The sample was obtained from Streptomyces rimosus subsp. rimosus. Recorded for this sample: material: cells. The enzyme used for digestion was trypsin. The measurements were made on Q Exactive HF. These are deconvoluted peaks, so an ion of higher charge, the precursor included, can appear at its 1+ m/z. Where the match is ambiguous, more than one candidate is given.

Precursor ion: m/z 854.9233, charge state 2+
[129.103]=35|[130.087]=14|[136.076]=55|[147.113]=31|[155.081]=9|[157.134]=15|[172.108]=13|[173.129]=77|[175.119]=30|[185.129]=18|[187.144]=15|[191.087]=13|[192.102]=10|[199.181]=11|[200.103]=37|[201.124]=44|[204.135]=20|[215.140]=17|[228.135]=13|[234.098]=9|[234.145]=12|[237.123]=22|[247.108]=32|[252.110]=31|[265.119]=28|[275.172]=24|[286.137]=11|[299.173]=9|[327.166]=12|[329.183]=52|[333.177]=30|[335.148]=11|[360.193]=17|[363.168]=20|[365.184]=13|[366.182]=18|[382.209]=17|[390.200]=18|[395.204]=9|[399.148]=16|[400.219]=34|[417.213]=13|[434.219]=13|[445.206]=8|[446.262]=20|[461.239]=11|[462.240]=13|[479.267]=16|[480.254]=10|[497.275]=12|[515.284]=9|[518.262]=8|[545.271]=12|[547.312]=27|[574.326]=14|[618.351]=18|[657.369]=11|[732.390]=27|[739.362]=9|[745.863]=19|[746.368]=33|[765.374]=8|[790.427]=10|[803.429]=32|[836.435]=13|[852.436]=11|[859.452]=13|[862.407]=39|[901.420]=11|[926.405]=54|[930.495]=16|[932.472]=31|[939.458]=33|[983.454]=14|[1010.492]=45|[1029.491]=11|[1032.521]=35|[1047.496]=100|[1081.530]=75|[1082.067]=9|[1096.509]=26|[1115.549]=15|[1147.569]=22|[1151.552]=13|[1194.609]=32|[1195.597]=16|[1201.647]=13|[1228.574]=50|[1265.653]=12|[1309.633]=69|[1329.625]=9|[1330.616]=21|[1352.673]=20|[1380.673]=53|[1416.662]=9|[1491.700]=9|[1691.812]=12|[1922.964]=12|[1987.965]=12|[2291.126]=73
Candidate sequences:
1. TVQAYVDEANATLGEK	very strong
Modified residues: none; Chemical formula: C73H117N19O28; Calculated monoisotopic mass: 1707.8315 Da; Intensity explained: 39%; Backbone bonds with an ion: 12 of 15; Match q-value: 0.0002; Protein: Elongation factor Ts (tsf, A0ABY3YYW5); Residues: 123-138; Organism: Streptomyces rimosus
Peaks accounted for: 147.11 is y1+; 333.18 is y3+; 446.26 is y4+; 547.31 is y5+; 618.35 is y6+; 732.39 is y7+; 803.43 is y8+; 932.47 is y9+; 1047.50 is y10+; 1309.63 is y12+; 1380.67 is y13+; 201.12 is b2+; 329.18 is b3+; 400.22 is b4+; 129.10 is y1-H2O+; 130.09 is y1-NH3+; 1029.49 is y10-H2O+; 1491.70 is y14-NH3+; 745.86 is y14-H2O++; 382.21 is b4-H2O+; 545.27 is b5-H2O+; 1416.66 is b14-NH3+; 173.13 is a2+; 299.17 is internal VQA; 363.17 is internal QAY; 462.24 is internal VQAY; 136.08 is immonium Y; 746.37 is y14-H2O++ iso1